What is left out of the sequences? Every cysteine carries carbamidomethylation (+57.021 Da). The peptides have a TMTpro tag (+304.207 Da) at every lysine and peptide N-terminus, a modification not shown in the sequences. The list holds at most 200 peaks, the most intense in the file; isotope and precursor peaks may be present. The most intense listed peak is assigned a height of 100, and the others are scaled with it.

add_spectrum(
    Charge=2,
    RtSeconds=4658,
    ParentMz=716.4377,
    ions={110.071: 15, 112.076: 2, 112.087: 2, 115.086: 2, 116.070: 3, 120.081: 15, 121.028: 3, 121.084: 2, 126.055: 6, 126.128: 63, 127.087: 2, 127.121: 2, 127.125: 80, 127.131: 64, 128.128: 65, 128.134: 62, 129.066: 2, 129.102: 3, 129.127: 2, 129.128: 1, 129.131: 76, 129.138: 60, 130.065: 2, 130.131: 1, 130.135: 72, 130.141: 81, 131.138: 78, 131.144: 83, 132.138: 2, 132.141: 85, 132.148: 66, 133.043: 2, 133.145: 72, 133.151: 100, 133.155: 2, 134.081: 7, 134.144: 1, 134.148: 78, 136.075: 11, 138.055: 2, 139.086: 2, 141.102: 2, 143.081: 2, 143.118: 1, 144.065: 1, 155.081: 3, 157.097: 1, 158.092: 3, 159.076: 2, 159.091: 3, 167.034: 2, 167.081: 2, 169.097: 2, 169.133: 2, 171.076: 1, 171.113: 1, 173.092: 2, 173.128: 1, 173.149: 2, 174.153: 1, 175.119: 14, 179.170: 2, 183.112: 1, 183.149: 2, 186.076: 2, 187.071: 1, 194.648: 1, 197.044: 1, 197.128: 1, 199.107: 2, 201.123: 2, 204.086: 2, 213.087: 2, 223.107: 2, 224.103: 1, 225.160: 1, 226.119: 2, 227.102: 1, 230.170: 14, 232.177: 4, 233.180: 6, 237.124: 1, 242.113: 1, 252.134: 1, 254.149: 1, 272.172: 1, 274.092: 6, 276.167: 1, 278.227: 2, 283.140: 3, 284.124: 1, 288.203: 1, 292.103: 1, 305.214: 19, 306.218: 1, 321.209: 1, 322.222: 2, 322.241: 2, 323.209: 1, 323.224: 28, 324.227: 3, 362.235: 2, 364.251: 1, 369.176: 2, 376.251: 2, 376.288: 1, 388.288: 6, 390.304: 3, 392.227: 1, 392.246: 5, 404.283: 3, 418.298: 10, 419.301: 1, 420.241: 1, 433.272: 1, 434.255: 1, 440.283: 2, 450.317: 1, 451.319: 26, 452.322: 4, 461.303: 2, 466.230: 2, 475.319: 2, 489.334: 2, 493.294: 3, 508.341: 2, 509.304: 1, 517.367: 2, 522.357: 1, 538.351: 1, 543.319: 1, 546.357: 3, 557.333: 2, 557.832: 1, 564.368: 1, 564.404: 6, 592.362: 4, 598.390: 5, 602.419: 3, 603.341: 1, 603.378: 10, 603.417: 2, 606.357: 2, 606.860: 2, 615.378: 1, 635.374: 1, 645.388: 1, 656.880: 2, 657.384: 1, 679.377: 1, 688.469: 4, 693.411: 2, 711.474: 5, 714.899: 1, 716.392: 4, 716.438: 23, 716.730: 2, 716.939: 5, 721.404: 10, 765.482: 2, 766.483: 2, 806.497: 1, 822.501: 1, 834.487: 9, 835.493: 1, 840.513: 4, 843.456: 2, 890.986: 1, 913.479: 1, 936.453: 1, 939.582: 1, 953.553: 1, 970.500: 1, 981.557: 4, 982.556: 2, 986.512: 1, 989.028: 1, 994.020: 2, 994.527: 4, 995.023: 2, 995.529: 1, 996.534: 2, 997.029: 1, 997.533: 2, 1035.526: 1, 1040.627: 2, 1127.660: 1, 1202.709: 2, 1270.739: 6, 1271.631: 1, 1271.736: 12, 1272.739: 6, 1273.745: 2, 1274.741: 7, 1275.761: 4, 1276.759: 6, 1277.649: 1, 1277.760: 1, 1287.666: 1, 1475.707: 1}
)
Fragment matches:
reporter ion 133.151
reporter ion 132.141
reporter ion 131.144
reporter ion 130.141
reporter ion 127.125
reporter ion 134.148
reporter ion 131.138
reporter ion 129.131
reporter ion 130.135
reporter ion 133.145
reporter ion 132.148
reporter ion 128.128
reporter ion 127.131
reporter ion 126.128
reporter ion 128.134
reporter ion 129.138
y1 451.319
p²⁺ 716.438
intact tag 305.214
immonium F 120.081
b4 721.404
b5 834.487
p²⁺+i 716.939
b1 392.246
y2 598.390
y3 711.474
y4 840.513
b3 592.362
y1+i 452.322
b6 981.557
b2 493.294
reporter ion 129.127
y6 1040.627
b6+i 982.556
a4 693.411
immonium F+i 121.084
reporter ion 127.121
reporter ion 132.138
reporter ion 133.155
a1 364.251
reporter ion 130.131
y5 939.582
reporter ion 129.128
intact tag+i 306.218
a3 564.368
a5 806.497
y4-H2O 822.501
b5+i 835.493
reporter ion 134.144
Assignment: STVELFK
Reliability: 0.85
Alternatives: STVEIFK (0.15)
Mods: only the fixed ones; Calculated mass: 1430.8630 Da; Precursor mass error: -1.5 ppm; Matched intensity: 77%; Backbone bonds with an ion: 6 of 6; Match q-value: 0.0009

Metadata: The sample was prepared from Homo sapiens. Digestion: trypsin. The peptide ions were fragmented by HCD; the mass spectrometer was Orbitrap Exploris 480.